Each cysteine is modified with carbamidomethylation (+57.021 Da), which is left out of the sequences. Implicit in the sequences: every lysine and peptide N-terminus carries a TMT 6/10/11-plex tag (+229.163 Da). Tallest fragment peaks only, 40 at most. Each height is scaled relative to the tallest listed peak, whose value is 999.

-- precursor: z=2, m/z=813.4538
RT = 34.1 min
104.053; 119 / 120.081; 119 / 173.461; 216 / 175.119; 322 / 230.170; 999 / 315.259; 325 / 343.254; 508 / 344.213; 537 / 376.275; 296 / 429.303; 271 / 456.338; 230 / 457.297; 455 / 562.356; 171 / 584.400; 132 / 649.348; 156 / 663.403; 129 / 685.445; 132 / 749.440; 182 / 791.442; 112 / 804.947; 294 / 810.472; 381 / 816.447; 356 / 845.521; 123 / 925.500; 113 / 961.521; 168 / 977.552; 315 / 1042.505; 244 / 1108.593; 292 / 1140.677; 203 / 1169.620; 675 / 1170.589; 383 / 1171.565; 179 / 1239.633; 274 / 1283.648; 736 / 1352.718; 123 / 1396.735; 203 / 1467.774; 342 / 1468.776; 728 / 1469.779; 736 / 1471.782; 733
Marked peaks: 104.053 is imm M, 175.119 is y1, 230.170 is whole tag, 315.259 is a1, 343.254 is b1, 456.338 is b2, 584.400 is b3, 649.348 is y5, 685.445 is b4, 977.552 is b6, 1042.505 is y8, 1108.593 is b7, 1239.633 is b8, 1283.648 is y10, 1352.718 is b9
Top candidate: IIQTYEMMIVR
Est. probability: 99%
Matched intensity: 38% | Backbone bonds with an ion: 9 of 10 | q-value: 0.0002 | Species: Homo sapiens | Stretches of unproven order: Y5-E6

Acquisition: organism=Homo sapiens. Sample conditions: material: sperm from semen; clinical group: normal. For digestion, trypsin was used. The spectra come from Orbitrap Fusion, and fragmentation was by HCD.